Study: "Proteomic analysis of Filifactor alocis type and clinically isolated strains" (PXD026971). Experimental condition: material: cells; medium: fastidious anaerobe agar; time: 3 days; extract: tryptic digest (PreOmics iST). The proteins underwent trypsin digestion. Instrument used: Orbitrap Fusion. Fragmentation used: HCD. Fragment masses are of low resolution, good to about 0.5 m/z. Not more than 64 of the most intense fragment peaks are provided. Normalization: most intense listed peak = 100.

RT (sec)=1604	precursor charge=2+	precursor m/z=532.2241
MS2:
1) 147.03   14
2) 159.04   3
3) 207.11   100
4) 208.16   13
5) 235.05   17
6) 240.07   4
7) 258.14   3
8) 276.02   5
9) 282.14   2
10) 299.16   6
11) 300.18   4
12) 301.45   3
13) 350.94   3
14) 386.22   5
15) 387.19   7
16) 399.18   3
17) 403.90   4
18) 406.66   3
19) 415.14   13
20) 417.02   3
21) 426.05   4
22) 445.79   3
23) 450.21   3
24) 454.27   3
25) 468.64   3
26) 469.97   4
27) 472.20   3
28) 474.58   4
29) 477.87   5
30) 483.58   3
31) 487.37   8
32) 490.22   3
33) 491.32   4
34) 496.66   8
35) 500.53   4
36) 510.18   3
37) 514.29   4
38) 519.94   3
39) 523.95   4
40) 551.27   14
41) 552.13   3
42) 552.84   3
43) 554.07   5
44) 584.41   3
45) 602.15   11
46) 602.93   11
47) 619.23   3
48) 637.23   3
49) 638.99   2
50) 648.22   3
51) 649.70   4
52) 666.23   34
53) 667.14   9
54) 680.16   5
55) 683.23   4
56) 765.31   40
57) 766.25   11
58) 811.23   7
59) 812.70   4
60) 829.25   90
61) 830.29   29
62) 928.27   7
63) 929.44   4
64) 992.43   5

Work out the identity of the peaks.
[(147.03, "y1"), (551.27, "y4"), (666.23, "y5"), (829.25, "y6"), (415.14, "y6++"), (992.43, "y7"), (496.66, "y7++"), (235.05, "b2"), (258.14, "y2-H2O"), (386.22, "y3-H2O"), (387.19, "y3-NH3"), (648.22, "y5-H2O"), (811.23, "y6-H2O"), (207.11, "a2"), (552.13, "y4 iso1"), (667.14, "y5 iso1"), (830.29, "y6 iso1")]

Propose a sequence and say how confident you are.
AYYDM(ox)QEK
Reliability: confident

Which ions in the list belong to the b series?
b2.

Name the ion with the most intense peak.
The ion at m/z 207.11 is a2, corresponding to the first 2 residues (AY), charge 1+, minus CO.

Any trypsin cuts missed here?
No site was missed.